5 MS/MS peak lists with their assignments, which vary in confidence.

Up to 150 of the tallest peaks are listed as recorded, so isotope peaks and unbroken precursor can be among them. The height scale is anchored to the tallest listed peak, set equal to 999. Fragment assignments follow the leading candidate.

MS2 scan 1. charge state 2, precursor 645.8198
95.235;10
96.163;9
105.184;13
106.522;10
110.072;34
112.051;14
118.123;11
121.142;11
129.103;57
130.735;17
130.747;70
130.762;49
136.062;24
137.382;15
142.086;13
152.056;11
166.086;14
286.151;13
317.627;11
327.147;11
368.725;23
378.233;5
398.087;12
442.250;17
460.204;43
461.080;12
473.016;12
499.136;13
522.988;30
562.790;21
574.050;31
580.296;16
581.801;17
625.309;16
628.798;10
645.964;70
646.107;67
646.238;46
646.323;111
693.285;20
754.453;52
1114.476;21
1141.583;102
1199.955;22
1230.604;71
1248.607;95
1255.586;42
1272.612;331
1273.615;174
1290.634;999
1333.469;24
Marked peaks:
m/z 286.151: b2
m/z 368.725: b5-H2O++
m/z 442.250: b3
m/z 693.285: y5
m/z 754.453: b5
m/z 1141.583: b8
m/z 1290.634: p
Possible identities:
1. ERRRREEEM | 90%
Theoretical neutral mass: 1289.6259 Da
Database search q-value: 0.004
Order not fixed by the main ion series: E1-R2

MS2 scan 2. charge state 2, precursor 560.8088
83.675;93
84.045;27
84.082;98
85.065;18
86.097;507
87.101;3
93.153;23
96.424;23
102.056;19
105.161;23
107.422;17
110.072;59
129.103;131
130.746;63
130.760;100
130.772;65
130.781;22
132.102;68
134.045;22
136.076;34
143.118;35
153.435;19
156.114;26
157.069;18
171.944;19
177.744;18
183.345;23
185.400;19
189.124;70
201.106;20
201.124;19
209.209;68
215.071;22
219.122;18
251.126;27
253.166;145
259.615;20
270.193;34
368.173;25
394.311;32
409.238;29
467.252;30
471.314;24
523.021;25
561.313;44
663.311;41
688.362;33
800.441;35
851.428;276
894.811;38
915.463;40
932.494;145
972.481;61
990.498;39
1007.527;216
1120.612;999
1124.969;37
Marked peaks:
m/z 86.097: immonium L/I
m/z 87.101: immonium L/I isotope
m/z 132.102: y1
m/z 136.076: immonium Y
m/z 189.124: y2
m/z 253.166: b2-NH3
m/z 270.193: b2
m/z 409.238: b6++
m/z 688.362: y6
m/z 800.441: b6-NH3
m/z 851.428: y7
m/z 915.463: b7-NH3
m/z 932.494: b7
m/z 990.498: y8-NH3
m/z 1007.527: y8
m/z 1120.612: p
Possible identities:
1. LRYLRDDGL | 99%
Theoretical neutral mass: 1119.6037 Da
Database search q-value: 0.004
Protein's organism: Homo sapiens
Order not fixed by the main ion series: L4-D6

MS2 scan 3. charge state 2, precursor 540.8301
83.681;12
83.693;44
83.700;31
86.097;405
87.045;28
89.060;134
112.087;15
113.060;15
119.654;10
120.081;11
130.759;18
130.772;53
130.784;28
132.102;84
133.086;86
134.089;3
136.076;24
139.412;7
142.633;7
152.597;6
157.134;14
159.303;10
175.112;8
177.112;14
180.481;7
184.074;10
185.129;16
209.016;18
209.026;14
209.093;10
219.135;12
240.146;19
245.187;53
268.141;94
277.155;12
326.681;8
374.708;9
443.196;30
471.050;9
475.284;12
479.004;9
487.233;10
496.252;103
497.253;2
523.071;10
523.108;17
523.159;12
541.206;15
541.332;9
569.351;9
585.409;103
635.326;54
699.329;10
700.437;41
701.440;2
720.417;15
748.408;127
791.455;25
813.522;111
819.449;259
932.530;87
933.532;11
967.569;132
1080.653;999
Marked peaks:
m/z 86.097: immonium L/I
m/z 112.087: immonium R-NH3
m/z 132.102: y1
m/z 157.134: int. LA-CO
m/z 185.129: int. LA
m/z 240.146: a2
m/z 245.187: y2
m/z 268.141: b2
m/z 326.681: b5++
m/z 374.708: b6-NH3++
m/z 475.284: b8++
m/z 496.252: b4
m/z 497.253: b4 isotope
m/z 585.409: y5
m/z 635.326: b5-NH3
m/z 700.437: y6
m/z 701.440: y6 isotope
m/z 748.408: b6-NH3
m/z 813.522: y7
m/z 819.449: b7-NH3
m/z 932.530: b8-NH3
m/z 933.532: b8-NH3 isotope
m/z 1080.653: p
Possible identities:
1. [Gln->pyro-Glu]-QRIDRLALL | 99%
Theoretical neutral mass: 1079.6451 Da
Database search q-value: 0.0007
Protein's organism: Homo sapiens
Order not fixed by the main ion series: Q1-R2, L6-A7

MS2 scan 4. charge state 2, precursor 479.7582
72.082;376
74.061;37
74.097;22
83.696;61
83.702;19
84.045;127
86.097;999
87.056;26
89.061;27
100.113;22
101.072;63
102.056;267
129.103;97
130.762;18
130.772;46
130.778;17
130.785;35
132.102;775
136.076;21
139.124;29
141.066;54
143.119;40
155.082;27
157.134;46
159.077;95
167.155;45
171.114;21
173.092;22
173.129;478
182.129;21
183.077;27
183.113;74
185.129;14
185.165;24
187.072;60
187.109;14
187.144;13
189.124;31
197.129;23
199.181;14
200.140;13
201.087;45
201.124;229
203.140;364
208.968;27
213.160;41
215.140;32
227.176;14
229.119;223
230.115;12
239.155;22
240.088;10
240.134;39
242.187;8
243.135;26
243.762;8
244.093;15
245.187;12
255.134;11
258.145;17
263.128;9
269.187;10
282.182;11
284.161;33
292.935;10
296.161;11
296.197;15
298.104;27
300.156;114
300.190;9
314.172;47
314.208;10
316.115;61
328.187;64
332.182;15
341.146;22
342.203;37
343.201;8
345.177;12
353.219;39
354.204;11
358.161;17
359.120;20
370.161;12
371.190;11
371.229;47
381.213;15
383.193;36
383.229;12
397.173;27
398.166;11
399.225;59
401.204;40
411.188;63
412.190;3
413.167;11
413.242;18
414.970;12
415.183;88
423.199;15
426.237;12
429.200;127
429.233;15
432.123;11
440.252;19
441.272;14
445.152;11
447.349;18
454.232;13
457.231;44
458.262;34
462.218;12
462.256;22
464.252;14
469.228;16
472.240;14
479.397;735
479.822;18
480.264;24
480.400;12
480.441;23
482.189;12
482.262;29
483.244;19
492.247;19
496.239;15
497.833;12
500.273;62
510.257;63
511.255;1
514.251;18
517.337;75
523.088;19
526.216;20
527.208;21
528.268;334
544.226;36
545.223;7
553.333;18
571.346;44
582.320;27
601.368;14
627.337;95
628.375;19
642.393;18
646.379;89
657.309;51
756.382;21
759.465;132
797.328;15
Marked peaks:
m/z 72.082: immonium V
m/z 84.045: immonium E-H2O
m/z 86.097: immonium L/I
m/z 102.056: immonium E
m/z 132.102: y1
m/z 159.077: int. AD-CO
m/z 173.092: int. EA-CO
m/z 183.077: int. EA-H2O
m/z 185.129: y2-H2O
m/z 185.165: int. LV-CO
m/z 187.072: int. AD
m/z 201.087: int. EA
m/z 201.124: a2
m/z 203.140: y2
m/z 213.160: int. LV
m/z 229.119: b2
m/z 298.104: int. EAD-H2O
m/z 300.156: b3
m/z 314.172: y3-H2O
m/z 316.115: int. EAD
m/z 328.187: int. DLV
m/z 332.182: y3
m/z 342.203: int. LVE
m/z 397.173: b4-H2O
m/z 399.225: int. ADLV
m/z 413.242: y4-H2O
m/z 415.183: b4
m/z 429.200: int. EADL
m/z 457.231: int. DLVE
m/z 500.273: a5
m/z 510.257: b5-H2O
m/z 528.268: b5
m/z 627.337: b6
m/z 756.382: b7
Possible identities:
1. VEADLVEAL | 99%
Theoretical neutral mass: 957.5019 Da
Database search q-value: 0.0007
Order not fixed by the main ion series: V1-E2

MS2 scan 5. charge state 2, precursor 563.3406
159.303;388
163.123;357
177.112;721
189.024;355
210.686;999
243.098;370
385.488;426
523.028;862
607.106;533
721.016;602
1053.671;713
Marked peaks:
m/z 243.098: b2
Possible identities:
1. [Acetyl]-AEKRPLRTL | 55%
2. another sequence or form | 45%

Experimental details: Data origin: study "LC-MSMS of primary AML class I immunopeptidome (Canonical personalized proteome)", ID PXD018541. The sample derives from Homo sapiens. Sample preparation did not include digestion with a protease. Acquisition was done on Q Exactive HF.